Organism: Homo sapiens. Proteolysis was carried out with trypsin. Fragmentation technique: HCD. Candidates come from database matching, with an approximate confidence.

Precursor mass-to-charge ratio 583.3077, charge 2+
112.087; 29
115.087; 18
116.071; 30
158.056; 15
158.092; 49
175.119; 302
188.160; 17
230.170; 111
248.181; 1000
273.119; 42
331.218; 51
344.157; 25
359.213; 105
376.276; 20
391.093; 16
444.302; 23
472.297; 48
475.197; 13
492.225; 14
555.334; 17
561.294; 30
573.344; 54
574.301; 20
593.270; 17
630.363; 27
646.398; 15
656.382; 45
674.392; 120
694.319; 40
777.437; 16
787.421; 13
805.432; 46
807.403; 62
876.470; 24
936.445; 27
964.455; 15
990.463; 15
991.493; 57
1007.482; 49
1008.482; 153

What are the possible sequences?
1. (tmt)-EITTMADR (almost certain, 99%)

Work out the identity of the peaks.
  175.119 y_1
  674.392 b_4
  230.170 intact tag
  359.213 b_1
  807.403 y_7
  991.493 b_7
  573.344 b_3
  331.218 a_1
  158.092 y_1-NH3
  472.297 b_2
  805.432 b_5
  656.382 b_4-H2O
  273.119 y_2-NH3
  694.319 y_6
  112.087 immonium R-NH3
  344.157 y_3-NH3
  876.470 b_6
  444.302 a_2
  574.301 parent-H2O^2
  555.334 b_3-H2O
  593.270 y_5
  777.437 a_5
  646.398 a_4
  492.225 y_4
  787.421 b_5-H2O
  475.197 y_4-NH3

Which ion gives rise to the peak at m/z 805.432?
m/z 805.432, ion b_5, the first 5 residues (EITTM), charge 1+.

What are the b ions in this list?
b1, b2, b3, b4, b5, b6 and b7.

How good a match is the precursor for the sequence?
Referenced to the computed m/z of 583.3079, the error is -0.3 ppm.

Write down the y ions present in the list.
y1, y4, y5, y6 and y7.